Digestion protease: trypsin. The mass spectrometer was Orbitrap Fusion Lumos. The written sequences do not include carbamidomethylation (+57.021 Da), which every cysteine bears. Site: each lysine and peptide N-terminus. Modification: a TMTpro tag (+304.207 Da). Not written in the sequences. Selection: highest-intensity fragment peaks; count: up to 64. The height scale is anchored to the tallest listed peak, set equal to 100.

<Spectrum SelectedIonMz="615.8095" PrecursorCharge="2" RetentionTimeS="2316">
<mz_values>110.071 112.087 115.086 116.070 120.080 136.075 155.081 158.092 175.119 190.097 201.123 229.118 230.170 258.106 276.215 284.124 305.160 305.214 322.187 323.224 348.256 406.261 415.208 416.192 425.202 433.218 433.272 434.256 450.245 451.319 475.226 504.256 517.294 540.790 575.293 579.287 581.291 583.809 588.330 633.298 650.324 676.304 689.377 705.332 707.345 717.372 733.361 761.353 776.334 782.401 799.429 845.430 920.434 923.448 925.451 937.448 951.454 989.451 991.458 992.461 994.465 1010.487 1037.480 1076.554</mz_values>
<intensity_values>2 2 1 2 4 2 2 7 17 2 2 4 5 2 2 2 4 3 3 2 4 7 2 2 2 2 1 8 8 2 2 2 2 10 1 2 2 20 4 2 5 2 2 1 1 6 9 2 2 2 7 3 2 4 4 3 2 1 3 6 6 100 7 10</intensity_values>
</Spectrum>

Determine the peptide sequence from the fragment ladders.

The precursor ion (m/z 615.8095, charge 2+) has a neutral mass of 1229.604 Da.

For the y series, read from the C-terminus and start from water plus a proton (19.018):
y1 175.119: +156.101 = R
y2 322.187: +147.068 = F
y3 450.245: +128.058 = Q
y4 579.287: +129.042 = E
y5 650.324: +71.037 = A
Taking the last y ion from MH+ leaves 580.29 = a mass that would fit E + M(+15.99), after taking off the terminal +304.21

From the N-terminus, the b series, with one proton (1.007) as its origin:
b1 434.256: +433.249 = E with the terminal +304.21
b2 581.291: +147.035 = M(+15.99)

The peptide comes out as EM[+15.9949]AEQFR, calculated mass 1229.604 Da.

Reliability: 99%
Labelled peaks: precursor-CH4SO++ at 583.81, y1 at 175.12, y6-CH4SO at 733.36, b1 at 434.26, y3 at 450.25, a1 at 406.26, y1-NH3 at 158.09, b4-CH4SO at 717.37, y5 at 650.32, y2-NH3 at 305.16, imm F at 120.08, b3-CH4SO at 588.33, y2 at 322.19, whole tag at 305.21, b5-CH4SO at 845.43, b2-CH4SO at 517.29, y3-NH3 at 433.22, y4 at 579.29, b2 at 581.29, y5-NH3 at 633.30, imm R-NH3 at 112.09